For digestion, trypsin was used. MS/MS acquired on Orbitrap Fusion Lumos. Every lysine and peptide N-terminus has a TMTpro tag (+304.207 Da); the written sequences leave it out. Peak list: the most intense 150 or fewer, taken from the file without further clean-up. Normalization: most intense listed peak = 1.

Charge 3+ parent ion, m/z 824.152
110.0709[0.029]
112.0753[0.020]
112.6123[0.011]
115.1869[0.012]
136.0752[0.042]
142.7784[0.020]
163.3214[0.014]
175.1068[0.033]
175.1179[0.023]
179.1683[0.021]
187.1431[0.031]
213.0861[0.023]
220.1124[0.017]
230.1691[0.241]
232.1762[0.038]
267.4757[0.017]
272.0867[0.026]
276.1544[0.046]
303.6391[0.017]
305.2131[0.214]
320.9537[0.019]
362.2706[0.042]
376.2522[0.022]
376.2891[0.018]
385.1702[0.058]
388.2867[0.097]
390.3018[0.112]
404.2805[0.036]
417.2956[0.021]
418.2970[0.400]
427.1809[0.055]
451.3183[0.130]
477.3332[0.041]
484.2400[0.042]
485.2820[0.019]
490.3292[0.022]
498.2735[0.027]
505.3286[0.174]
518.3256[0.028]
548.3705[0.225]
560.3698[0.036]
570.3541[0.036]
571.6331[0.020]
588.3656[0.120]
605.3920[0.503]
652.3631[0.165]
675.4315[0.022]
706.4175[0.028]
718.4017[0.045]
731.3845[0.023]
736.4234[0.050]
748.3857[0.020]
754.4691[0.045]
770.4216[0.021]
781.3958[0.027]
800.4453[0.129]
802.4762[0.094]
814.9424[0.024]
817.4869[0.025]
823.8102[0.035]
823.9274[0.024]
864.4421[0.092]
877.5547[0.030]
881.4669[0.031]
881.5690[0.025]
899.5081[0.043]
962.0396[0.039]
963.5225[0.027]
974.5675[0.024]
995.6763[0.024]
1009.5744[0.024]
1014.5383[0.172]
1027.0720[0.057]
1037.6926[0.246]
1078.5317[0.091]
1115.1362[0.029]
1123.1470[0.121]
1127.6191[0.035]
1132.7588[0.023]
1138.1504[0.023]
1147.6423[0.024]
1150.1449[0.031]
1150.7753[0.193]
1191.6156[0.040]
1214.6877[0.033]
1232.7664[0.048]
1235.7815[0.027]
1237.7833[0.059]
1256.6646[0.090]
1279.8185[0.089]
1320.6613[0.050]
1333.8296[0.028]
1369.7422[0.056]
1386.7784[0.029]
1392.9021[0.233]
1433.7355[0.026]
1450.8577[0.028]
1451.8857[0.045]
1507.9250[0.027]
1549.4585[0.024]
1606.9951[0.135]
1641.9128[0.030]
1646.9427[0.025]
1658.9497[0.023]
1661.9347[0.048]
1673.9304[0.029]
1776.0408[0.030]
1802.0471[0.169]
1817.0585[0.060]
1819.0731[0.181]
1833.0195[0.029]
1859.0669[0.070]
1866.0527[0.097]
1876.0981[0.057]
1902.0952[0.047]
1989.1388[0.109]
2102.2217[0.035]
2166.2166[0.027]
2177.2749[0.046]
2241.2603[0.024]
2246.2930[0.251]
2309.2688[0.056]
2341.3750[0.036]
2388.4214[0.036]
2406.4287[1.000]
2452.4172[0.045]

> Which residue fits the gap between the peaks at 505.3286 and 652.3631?
The difference is 147.0345, which corresponds to methionine (M) with oxidation, residue mass 147.0354.

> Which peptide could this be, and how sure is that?
1. ISM(ox)PDVDLELKGPK (prob. 0.99)

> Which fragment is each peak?
ion	m/z
y3	605.3920
b1	418.2970
y4	1037.6926
y7	1392.9021
y2	548.3705
cleaved tag	305.2131
y5	1150.7753
y11	1819.0731
b2	505.3286
b7-CH4SO	1014.5383
y11-NH3	1802.0471
b3	652.3631
y9	1606.9951
y1	451.3183
b5-CH4SO	800.4453
y3-NH3	588.3656
a1	390.3018
y13-CH4SO	1989.1388
b11	1866.0527
b5	864.4421
b7	1078.5317
b9-CH4SO	1256.6646
y6	1279.8185
b12-CH4SO	1859.0669
y13++	1027.0720
b10-CH4SO	1369.7422
int. PDVD	427.1809
b9	1320.6613
y8++	754.4691
b6-CH4SO	899.5081
a2	477.3332
b8	1191.6156
b12++	962.0396
b8-CH4SO	1127.6191
y8	1507.9250
b10	1433.7355
int. PD	213.0861
int. ELK	675.4315
int. KG	490.3292